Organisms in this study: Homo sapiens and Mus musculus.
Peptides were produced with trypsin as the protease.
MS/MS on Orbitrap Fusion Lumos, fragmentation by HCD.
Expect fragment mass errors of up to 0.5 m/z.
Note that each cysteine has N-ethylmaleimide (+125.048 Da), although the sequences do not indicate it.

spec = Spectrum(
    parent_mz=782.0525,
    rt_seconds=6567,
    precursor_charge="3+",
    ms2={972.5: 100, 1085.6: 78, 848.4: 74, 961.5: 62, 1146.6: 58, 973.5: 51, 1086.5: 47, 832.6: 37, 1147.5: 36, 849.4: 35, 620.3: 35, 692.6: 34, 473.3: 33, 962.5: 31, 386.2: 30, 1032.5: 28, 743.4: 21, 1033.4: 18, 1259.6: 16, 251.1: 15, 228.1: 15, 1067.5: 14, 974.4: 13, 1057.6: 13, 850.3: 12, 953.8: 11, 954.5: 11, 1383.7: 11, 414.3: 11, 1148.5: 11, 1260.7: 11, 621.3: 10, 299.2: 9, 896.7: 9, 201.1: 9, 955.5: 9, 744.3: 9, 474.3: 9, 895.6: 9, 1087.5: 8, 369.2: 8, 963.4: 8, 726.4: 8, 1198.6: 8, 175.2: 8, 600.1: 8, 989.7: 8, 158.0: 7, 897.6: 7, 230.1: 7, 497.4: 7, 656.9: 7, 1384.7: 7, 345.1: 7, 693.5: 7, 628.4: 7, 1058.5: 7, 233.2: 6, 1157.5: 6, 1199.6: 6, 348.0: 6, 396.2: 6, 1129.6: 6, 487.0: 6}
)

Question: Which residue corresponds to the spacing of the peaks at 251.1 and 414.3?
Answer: A gap of 163.2 fits tyrosine (Y), residue mass 163.1.

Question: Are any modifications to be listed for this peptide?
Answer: No reportable modification.

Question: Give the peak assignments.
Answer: y1 = 175.2, y3 = 386.2, y4 = 473.3, y5 = 620.3, y6 = 848.4, y7 = 961.5, y8 = 1032.5, y9 = 1146.6, y10 = 1259.6, b2 = 251.1, b3 = 414.3, b5 = 628.4, b6 = 743.4, b9 = 972.5, b9++ = 487.0, b11 = 1198.6, b11++ = 600.1, b12++ = 656.9, b13 = 1383.7, b13++ = 692.6, y1-NH3 = 158.0, y3-NH3 = 369.2, y9-NH3 = 1129.6, b2-H2O = 233.2, b3-H2O = 396.2, b4-H2O = 497.4, b9-H2O = 954.5, b10-H2O = 1067.5, a10 = 1057.6, b10 or b19++ = 1085.6, y4 isotope = 474.3, y5 isotope = 621.3, b6 isotope = 744.3, y6 isotope = 849.4, y7 isotope = 962.5, b9 isotope = 973.5, y8 isotope = 1033.4, y9 isotope = 1147.5, b11 isotope = 1199.6, y10 isotope = 1260.7, b13 isotope = 1384.7

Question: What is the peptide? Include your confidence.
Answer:
1. HLYTLDGGDIINALCFSPNR | 0.99

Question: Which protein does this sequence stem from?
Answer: Small ribosomal subunit protein RACK1 (RACK1, P63244, Homo sapiens), residues 226 to 245.